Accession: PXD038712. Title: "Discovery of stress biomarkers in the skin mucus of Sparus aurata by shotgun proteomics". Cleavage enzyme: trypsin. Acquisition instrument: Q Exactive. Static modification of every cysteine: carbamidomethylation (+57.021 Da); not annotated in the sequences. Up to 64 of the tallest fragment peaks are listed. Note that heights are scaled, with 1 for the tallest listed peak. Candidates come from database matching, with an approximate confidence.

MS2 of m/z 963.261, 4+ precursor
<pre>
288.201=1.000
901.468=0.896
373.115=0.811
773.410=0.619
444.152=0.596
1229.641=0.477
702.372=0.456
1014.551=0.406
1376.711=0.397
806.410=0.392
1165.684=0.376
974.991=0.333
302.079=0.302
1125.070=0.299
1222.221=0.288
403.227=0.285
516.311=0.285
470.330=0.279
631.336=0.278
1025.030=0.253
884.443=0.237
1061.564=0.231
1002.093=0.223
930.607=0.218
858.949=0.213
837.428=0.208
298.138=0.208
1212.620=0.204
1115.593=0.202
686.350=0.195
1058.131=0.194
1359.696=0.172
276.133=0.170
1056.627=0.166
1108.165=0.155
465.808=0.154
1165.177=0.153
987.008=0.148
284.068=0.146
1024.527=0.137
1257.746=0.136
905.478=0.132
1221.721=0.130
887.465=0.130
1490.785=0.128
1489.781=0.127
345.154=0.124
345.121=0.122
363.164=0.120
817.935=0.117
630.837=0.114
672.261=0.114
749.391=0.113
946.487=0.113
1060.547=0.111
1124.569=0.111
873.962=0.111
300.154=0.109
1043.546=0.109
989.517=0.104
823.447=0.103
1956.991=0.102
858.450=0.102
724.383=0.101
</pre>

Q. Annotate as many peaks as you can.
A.
288.201  y2
403.227  y3
516.311  y4
631.336  y5
702.372  y6
773.410  y7
901.468  y8
1014.551  y9
1115.593  y10
1229.641  y11
1376.711  y12
1489.781  y13
276.133  b3
686.350  b7
817.935  b15++
946.487  b18++
974.991  b19++
1024.527  b20++
1124.569  b22++
884.443  y8-NH3
1212.620  y11-NH3
298.138  int(APE)
300.154  int(VAE)
345.154  int(FNT-H2O)
363.164  int(FNT)
1025.030  b20++ 13C
1490.785  y13 13C

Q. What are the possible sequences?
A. FGAPEALFQPHLINVEGAGVAELLFNTIQAADIDLR (prob. 99%)